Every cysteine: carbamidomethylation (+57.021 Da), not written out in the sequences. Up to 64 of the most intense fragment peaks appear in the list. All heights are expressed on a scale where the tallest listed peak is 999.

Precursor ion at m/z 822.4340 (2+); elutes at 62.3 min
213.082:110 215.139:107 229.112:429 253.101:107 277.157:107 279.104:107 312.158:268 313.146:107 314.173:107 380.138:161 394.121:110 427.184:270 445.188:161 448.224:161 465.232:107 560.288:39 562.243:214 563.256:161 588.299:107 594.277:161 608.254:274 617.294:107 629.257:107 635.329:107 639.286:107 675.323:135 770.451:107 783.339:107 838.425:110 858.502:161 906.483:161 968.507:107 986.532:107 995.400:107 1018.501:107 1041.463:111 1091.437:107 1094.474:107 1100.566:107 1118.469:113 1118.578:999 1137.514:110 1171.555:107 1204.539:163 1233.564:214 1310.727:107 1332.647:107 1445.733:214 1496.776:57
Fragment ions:
y5: 635.329
y8: 906.483
y11: 1233.564
y11^2+: 617.294
y12: 1332.647
y13: 1445.733
Plausible peptides:
* VVIVDPDTGIEMTVR - 90%
Modified residues: none
Calculated mass: 1642.8600 Da
Cleavages seen: 5 of 14
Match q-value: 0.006
Observed mass: 1642.853 Da

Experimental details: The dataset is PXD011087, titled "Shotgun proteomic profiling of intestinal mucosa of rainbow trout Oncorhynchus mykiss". This one is from Oncorhynchus mykiss. Posterior intestinal mucosa scraped, pooled from 3 fish, lysed in urea/thiourea/CHAPS buffer, FASP digestion with trypsin/Lys-C, iRT peptides spiked; microflow C18 LC on TripleTOF 5600+, information-dependent acquisition (Top-40) for library, SWATH for quantification. The sample: material: posterior intestinal mucosa; treatment: Yersinia ruckeri biotype 1 (CSF007-82) bath exposure; time: 3 days post exposure; extract: FASP tryptic digest. Digestion protease: trypsin. Data were collected on TripleTOF 5600.